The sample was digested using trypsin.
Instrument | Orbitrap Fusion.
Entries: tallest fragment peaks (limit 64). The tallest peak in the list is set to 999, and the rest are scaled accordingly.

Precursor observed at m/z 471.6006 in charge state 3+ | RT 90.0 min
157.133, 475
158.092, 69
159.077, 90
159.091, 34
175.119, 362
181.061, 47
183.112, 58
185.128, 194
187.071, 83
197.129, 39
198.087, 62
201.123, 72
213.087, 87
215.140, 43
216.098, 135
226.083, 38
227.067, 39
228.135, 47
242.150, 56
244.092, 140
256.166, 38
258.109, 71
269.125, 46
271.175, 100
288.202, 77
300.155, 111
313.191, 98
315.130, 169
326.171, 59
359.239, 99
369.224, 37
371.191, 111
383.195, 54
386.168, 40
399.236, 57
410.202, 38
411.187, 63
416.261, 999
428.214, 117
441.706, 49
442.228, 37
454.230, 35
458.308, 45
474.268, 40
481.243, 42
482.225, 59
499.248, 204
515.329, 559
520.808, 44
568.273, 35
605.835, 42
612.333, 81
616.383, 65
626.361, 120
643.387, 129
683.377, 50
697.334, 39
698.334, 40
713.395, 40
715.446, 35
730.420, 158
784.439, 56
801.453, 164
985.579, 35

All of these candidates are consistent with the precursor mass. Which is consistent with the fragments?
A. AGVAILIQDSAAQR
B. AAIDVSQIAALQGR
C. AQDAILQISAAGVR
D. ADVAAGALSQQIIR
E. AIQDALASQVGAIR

AIQDALASQVGAIR, labeled E. Matched b and y ions: 2 for A, 3 for B, 6 for C, 5 for D and 15 for E.

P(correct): 99%
Peak labels: 157.13 a2, 158.09 y1-NH3, 159.08 internal AS, 175.12 y1, 185.13 b2, 187.07 internal DA, 198.09 internal SQ-H2O, 216.10 internal SQ, 228.14 internal QV, 242.15 internal IQ, 244.09 internal QD, 256.17 internal ALA, 271.18 y2-NH3, 288.20 y2, 300.16 internal DAL, 313.19 b3, 315.13 internal QDA, 359.24 y3, 371.19 internal DALA, 399.24 y4-NH3, 410.20 b4-H2O, 411.19 b4-NH3, 416.26 y4, 428.21 b4, 481.24 b5-H2O, 482.23 b5-NH3, 499.25 b5, 515.33 y5, 605.84 y12-H2O++, 612.33 b6, 626.36 y6-NH3, 643.39 y6, 683.38 b7, 713.40 y7-NH3, 730.42 y7, 801.45 y8, 985.58 y10